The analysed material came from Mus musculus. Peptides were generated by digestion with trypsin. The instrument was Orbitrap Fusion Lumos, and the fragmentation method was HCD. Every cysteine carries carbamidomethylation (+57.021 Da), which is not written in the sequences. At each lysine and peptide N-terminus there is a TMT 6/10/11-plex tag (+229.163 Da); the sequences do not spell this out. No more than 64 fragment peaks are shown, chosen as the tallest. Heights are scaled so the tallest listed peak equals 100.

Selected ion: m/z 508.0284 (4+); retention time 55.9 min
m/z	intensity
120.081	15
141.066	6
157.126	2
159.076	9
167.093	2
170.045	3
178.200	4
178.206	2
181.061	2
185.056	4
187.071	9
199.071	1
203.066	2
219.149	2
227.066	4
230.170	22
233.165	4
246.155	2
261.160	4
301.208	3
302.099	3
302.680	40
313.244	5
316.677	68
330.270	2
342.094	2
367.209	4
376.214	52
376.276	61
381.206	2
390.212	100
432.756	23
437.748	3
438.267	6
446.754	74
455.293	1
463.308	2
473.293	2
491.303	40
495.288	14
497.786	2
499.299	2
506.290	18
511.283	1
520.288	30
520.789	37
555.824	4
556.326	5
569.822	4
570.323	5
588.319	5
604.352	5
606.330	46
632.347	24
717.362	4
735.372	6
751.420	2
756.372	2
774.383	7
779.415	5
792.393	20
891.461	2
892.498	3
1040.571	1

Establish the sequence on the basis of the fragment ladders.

The precursor ion at m/z 508.0284 carries charge 4+, so its neutral mass is 2028.084 Da.

Take water plus a proton (19.018) as the start and read the y series from the C-terminus:
y1 376.276: +357.258 = K(+229.16)
y2 491.303: +115.027 = D
y3 606.330: +115.027 = D
y4 735.372: +129.042 = E
y5 792.393: +57.021 = G
y6 891.461: +99.068 = V
Remainder from the last y ion to MH+: 1137.63 = a gap of unknown composition

b series read N-terminus first; origin at a proton (1.007):
b1 301.208: +300.201 = A with the terminal +229.16
b2 438.267: +137.059 = H
b3 495.288: +57.021 = G
b4 632.347: +137.059 = H
b5 779.415: +147.068 = F
b6 892.498: +113.083 = L/I

Between the cleavages of b 892.498 and y 891.461, by the precursor mass: 246.14 = a gap consistent with F + V

What the steps support is AHGHFL[246.14]VGEDDK; they leave the rest open. L stands for leucine or isoleucine, which have the same mass.

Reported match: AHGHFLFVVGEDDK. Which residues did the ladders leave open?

The gap of 246.14 is FV, calculated 246.137.
Its calculated mass is 2028.083 Da, and the precursor gives 2028.084.

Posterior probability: 0.99
Fragment annotation:
- 376.28: y1
- 491.30: y2
- 246.16: y2^2
- 606.33: y3
- 735.37: y4
- 792.39: y5
- 891.46: y6
- 301.21: b1
- 438.27: b2
- 495.29: b3
- 632.35: b4
- 316.68: b4^2
- 779.42: b5
- 390.21: b5^2
- 892.50: b6
- 446.75: b6^2
- 520.29: b7^2
- 569.82: b8^2
- 473.29: y2-H2O
- 588.32: y3-H2O
- 717.36: y4-H2O
- 774.38: y5-H2O
- 381.21: b5-H2O^2
- 437.75: b6-H2O^2
- 511.28: b7-H2O^2
- 604.35: a4
- 751.42: a5
- 159.08: GE-CO internal
- 187.07: GE internal
- 233.17: FL-CO internal
- 261.16: FL internal
- 302.10: GED internal
- 120.08: Imm-F
- 230.17: cleaved tag
- 520.79: b7^2 M+1
- 570.32: b8^2 M+1